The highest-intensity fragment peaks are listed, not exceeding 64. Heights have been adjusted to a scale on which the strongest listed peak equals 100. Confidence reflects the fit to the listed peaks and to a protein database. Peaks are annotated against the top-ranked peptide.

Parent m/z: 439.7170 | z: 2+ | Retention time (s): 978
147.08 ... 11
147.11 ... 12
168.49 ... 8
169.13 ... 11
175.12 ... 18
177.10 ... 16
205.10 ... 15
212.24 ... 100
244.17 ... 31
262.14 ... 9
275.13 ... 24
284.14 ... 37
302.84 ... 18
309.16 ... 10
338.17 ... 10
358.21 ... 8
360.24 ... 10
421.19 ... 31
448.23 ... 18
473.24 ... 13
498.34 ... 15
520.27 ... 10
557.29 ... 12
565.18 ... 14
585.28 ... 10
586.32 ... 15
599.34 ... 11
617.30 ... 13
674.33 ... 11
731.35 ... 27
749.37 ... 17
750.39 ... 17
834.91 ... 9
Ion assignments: 147.08 [y1 +Q]; 284.14 [y2 +H]; 421.19 [y3 +H]; 520.27 [y4 +V]; 617.30 [y5 +P]; 309.16 [y5(2+)]; 674.33 [y6 +G]; 731.35 [y7 +G]; 205.10 [b2 +FG]; 177.10 [a2]
Likeliest peptide: FGGPVHHQ (high)
Elemental formula: C40H55N13O10
Monoisotopic mass: 877.4195 Da
Explained intensity: 31%
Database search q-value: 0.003
From protein: ELAV-like protein 1 (ELAVL1, Q15717)
Residues: 207-214
Neutral mass: 877.419 Da

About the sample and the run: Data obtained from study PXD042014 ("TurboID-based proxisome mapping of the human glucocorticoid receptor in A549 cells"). Organism(s): Homo sapiens. Recorded for this sample: strain: A549; material: cells; extract: streptavidin pull-down of biotinylated proteins. The sample was digested using trypsin. Peptides were fragmented with HCD and the spectra were recorded on Q Exactive HF.